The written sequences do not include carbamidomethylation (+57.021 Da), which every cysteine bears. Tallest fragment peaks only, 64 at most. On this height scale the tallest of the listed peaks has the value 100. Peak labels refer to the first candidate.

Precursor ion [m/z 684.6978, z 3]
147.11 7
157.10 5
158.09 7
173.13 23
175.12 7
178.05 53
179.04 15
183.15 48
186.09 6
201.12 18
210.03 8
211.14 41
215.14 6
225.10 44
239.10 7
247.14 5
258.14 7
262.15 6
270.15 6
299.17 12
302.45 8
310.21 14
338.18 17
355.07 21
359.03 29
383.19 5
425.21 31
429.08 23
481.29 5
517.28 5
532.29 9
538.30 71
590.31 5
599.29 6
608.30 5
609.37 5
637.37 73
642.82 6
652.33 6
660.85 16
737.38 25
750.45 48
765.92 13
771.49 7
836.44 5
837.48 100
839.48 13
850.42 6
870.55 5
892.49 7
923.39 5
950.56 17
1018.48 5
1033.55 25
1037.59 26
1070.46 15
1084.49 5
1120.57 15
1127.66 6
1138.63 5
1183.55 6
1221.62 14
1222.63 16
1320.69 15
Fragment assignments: 175.12 -> y1; 262.15 -> y2; 425.21 -> y3; 538.30 -> y4; 637.37 -> y5; 750.45 -> y6; 837.48 -> y7; 950.56 -> y8; 1037.59 -> y9; 1138.63 -> y10; 225.10 -> b2; 338.18 -> b3; 652.33 -> b6; 608.30 -> b11++; 158.09 -> y1-NH3; 599.29 -> b11-H2O++; 642.82 -> b12-H2O++; 173.13 -> internal-SL-CO; 201.12 -> internal-SL; 258.14 -> internal-KE
Candidates, best first:
* SHLGKEDFTSLSLVLYSR	99%
Modified residues: none | Elemental formula: C92H146N24O29 | Theoretical neutral mass: 2051.0688 Da | Matched intensity: 48% | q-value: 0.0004 | Cleavage: one end was not made by the enzyme

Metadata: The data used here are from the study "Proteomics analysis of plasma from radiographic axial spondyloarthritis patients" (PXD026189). In terms of species, the sample is from Homo sapiens. The protease used was trypsin. Instrument for these spectra: Q Exactive HF.